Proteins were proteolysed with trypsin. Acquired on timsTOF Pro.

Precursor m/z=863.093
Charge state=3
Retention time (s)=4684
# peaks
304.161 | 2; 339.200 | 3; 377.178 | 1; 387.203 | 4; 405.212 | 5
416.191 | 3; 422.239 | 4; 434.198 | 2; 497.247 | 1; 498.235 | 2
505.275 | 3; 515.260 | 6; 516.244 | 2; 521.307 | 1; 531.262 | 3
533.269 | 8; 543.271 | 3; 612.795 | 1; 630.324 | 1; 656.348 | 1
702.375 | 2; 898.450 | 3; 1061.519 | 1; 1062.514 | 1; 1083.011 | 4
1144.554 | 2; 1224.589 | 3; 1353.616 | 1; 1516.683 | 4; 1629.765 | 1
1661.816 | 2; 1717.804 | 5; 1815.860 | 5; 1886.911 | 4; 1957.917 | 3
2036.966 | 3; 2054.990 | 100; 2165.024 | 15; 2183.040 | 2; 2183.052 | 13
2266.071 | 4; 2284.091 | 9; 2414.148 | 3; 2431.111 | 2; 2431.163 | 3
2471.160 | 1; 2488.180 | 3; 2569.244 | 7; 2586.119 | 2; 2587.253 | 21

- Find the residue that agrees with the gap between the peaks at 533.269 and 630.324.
  The step is 97.055; proline (P) has residue mass 97.053 and matches it.

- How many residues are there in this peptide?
  22 residues in total.

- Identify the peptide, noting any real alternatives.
  VGFTQPAAVSIYEYYNQIHC[Carbamidomethyl]VK, probability 0.99

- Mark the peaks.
  2054.99 y17; 2587.25 precursor; 2165.02 b19-17; 2183.05 y18; 2284.09 y19; 533.27 b5; 515.26 b5-18; 405.21 b4; 1815.86 y14; 1516.68 y11; 1083.01 b19-17^2; 1886.91 y15; 2266.07 y19-18; 387.20 b4-18; 2488.18 y21; 1224.59 y9; 2431.16 y20; 2036.97 y17-18; 543.27 y4; 505.28 a5; 2414.15 y20-17; 531.26 y8^2; 339.20 int PAAV; 898.45 y7; 1957.92 y16; 516.24 b5-17; 434.20 int GFTQ; 304.16 b3; 1062.51 y8 iso1; 1061.52 y8; 612.80 y9^2; 377.18 int FTQ; 1629.77 y12; 2471.16 y21-17; 1353.62 y10; 630.32 b6; 656.35 y5

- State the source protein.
  Complement C3-like (LOC116064053, A0A8D0AA77, Sander lucioperca), residues 1454 to 1475.

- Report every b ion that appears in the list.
  b3, b4, b5 and b6.

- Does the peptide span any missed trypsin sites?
  None.

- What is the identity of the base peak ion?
  The identity of the m/z 2054.990 peak is y17: the last 17 residues (PAAVSIYEYYNQIHCVK), charge 1+.